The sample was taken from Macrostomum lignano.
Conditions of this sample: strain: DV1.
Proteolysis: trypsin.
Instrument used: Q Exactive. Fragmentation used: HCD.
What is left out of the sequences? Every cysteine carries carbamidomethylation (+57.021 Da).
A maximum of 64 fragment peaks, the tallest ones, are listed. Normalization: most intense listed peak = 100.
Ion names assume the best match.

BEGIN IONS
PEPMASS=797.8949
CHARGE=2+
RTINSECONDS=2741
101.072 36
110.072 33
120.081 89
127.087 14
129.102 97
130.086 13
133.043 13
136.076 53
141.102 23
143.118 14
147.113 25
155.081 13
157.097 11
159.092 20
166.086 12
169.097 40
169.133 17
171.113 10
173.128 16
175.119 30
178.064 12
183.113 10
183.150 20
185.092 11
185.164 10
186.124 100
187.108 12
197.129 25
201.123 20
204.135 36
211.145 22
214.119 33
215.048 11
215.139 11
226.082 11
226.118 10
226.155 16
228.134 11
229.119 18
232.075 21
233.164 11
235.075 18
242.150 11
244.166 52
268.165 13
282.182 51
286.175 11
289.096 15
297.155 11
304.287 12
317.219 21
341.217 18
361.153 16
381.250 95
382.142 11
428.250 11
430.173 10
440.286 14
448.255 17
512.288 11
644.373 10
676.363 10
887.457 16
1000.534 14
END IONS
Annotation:
y1 +K: 147.113
y2 +G: 204.135
y3 +L: 317.219
y6 +AQQ: 644.373
y8 +NE: 887.457
y9 +L: 1000.534
b2 +NV: 214.119
b3 +M[+15.9949]: 361.153
y1-H2O: 129.102
y1-NH3: 130.086
y2-NH3: 187.108
y4-NH3: 428.250
b3-CH4SO: 297.155
b4-H2O: 430.173
a2: 186.124
int(M[+15.9949]SF): 382.142
Imm-Q: 101.072
Imm-F: 120.081
Possible identities:
#1 NVM[+15.9949]SFLNEAQQLGK [confident]
Modifications: oxidation on M3
Formula: C68H111N19O23S
Observed mass: 1593.775 Da
Stretches of unproven order: N1-V2, S4-F5, N7-E8, A9-Q11